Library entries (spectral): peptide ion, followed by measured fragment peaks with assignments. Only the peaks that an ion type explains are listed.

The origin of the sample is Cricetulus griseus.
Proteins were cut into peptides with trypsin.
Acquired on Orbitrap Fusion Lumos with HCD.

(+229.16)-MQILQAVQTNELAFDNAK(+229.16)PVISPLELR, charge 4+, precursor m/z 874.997
120.081 116 imm(F)
175.119 234 y1
228.135 108 VQ internal
230.170 801 tag ion
242.150 107 QI internal
288.203 508 y2
489.270 449 b2
574.359 166 a3
602.354 924 b3
627.383 122 y5
714.416 155 y6
715.438 660 b4
783.484 299 y12^2
840.998 153 y13^2
843.498 610 b5
914.534 999 b6
950.051 281 y15^2
1006.593 173 y16^2
1013.603 374 b7
1023.621 895 y9
1141.660 142 b8
1234.182 110 y20-NH3^2
Confidence: 99%

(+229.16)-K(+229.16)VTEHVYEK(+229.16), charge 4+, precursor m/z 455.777
136.076 171 imm(Y)
230.170 231 tag ion
294.218 34 b1^2
343.752 54 b2^2
351.887 85 b5^3
376.276 268 y1
385.271 31 b3-H2O^2
394.276 206 b3^2
449.792 40 b4-H2O^2
458.797 999 b4^2
487.308 56 y2-H2O
505.319 325 y2
527.327 308 b5^2
587.428 36 b1
668.382 496 y3
767.450 53 y4
787.545 28 b3
888.592 53 a4
916.587 126 b4
Confidence: 99%

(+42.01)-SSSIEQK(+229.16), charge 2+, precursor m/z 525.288
173.128 130 SI-CO internal
199.071 120 b2-H2O
201.123 34 SI internal
215.139 33 IE-CO internal
230.170 269 tag ion
240.098 95 EQ-H2O internal
243.134 40 IE internal
258.108 102 EQ internal
276.119 42 a3
286.103 467 b3-H2O
304.114 100 b3
353.182 32 IEQ-H2O internal
371.193 23 IEQ internal
376.276 636 y1
399.187 91 b4-H2O
486.324 58 y2-H2O
487.308 221 y2-NH3
504.334 590 y2
615.366 265 y3-H2O
616.350 65 y3-NH3
633.376 999 y3
746.461 146 y4
833.493 31 y5
Confidence: 99%